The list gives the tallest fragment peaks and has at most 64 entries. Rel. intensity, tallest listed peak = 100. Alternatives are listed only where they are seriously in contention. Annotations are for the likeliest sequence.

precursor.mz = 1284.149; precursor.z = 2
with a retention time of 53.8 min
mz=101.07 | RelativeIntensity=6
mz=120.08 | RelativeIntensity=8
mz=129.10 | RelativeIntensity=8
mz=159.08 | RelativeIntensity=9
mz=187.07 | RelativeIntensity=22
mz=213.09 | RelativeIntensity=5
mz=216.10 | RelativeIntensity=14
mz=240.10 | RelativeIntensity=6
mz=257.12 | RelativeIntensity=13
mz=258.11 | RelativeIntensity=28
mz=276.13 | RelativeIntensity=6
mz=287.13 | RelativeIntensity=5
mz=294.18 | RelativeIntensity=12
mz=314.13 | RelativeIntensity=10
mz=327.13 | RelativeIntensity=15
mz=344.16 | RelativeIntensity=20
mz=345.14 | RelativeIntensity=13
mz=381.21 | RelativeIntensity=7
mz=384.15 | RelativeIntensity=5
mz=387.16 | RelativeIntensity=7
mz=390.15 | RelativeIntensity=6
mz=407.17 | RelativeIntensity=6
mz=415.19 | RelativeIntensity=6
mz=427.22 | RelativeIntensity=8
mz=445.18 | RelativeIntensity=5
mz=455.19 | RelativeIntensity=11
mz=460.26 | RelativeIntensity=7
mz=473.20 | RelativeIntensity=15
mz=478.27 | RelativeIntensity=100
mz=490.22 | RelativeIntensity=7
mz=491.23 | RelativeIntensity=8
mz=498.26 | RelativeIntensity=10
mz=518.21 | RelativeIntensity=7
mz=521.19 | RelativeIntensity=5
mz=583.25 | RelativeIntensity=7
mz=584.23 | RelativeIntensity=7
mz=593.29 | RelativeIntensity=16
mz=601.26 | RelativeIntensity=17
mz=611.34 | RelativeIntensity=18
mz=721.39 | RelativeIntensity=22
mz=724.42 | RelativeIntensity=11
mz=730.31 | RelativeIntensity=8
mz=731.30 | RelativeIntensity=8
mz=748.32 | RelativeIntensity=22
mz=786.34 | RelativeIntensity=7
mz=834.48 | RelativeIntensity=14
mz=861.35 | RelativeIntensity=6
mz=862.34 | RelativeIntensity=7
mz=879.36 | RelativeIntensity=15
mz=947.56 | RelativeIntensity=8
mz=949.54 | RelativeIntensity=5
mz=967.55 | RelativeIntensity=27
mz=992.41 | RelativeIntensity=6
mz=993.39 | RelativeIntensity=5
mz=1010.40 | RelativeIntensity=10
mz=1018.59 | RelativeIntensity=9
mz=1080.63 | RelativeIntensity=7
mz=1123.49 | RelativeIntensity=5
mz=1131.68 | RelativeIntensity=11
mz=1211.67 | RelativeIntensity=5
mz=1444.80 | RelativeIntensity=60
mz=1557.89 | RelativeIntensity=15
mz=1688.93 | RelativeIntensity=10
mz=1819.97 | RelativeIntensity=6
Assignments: 101.07 imm. Q, 120.08 imm. F, 129.10 y1-H2O, 159.08 a2, 187.07 b2, 213.09 int(DP), 216.10 int(SQ), 240.10 b3-H2O, 257.12 int(QQ), 258.11 b3, 276.13 int(QF), 287.13 int(ASQ), 294.18 y2, 314.13 int(PTD), 327.13 b4-H2O, 344.16 int(SQQ), 345.14 b4, 381.21 y3, 407.17 int(QFM), 415.19 int(ASQQ), 427.22 int(LPTD), 455.19 b5-H2O, 460.26 y4-H2O, 473.20 b5, 478.27 y4, 491.23 int(SQQF), 498.26 int(PTDIA), 583.25 b6-H2O, 584.23 b6-NH3, 593.29 y5, 601.26 b6, 611.34 int(PTDIAL), 721.39 y6, 730.31 b7-H2O, 731.30 b7-NH3, 748.32 b7, 834.48 y7, 861.35 b8-H2O, 862.34 b8-NH3, 879.36 b8, 993.39 b9-NH3, 1010.40 b9, 1018.59 y9, 1123.49 b10, 1131.68 y10, 1444.80 y13, 1557.89 y14, 1688.93 y15, 1819.97 y16
Hits:
  DAASQQFMMLPTDIALLKDPSFK [secure]
Elemental formula: C115H183N27O35S2 | Calculated monoisotopic mass: 2566.2811 Da | Bonds covered: 17 of 22 | Source protein: Cytochrome c peroxidase, mitochondrial (PCOR1329_LOCUS4487, A0ABN9PN84) | Protein positions: 68-90 | Measured neutral mass: 2566.283 Da | Order not shown by the fragments: D1-A2, P11-D13, A15-L16, F22-K23

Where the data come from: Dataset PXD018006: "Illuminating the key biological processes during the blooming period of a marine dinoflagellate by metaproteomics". The sample analysed here came from Prorocentrum donghaiense. Protein cleavage by trypsin. How were the spectra acquired? On Q Exactive HF, using HCD.